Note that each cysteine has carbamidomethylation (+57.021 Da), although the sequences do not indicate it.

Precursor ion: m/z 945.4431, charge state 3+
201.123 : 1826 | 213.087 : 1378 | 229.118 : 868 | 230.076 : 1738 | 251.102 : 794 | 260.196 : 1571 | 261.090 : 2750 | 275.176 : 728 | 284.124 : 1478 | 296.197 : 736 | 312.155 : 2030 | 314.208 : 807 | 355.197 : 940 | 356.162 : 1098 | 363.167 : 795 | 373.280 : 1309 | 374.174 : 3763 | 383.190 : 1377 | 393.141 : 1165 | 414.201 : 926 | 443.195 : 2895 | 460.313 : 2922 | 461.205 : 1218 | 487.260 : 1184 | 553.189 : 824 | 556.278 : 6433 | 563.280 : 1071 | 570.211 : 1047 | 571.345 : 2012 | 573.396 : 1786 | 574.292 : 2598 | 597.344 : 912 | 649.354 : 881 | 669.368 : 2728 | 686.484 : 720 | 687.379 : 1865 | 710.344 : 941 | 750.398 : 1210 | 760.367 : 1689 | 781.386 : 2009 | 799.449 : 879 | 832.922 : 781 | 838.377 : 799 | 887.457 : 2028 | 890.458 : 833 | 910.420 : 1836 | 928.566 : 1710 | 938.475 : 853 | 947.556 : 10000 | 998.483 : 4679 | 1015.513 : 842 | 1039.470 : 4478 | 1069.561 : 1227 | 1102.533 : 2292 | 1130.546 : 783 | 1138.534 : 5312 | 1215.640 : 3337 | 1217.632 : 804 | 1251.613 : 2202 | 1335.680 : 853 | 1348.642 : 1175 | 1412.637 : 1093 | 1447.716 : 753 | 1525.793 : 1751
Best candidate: AINDYPDDNQVM(+15.99)NILSQHTTNSSLK (confidence 0.90)
PTMs: oxidation on M12
Chemical formula: C118H188N34O45S
Bond coverage: 8 of 24
Measured neutral mass: 2833.307 Da
Order not shown by the fragments: A1-D4, Y5-I14, T20-S23, L24-K25
Peak annotations: 260.196 y2, 649.354 y6, 750.398 y7, 887.457 y8, 1015.513 y9, 1102.533 y10, 1215.640 y11, 414.201 b4, 998.483 y9-NH3, 1525.793 y14-CH4SO

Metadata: The sample under study is from Schistosoma mansoni. The sample: material: male head; time: adult, 45 days after mouse infection; sex: male. Proteins were cut into peptides with trypsin.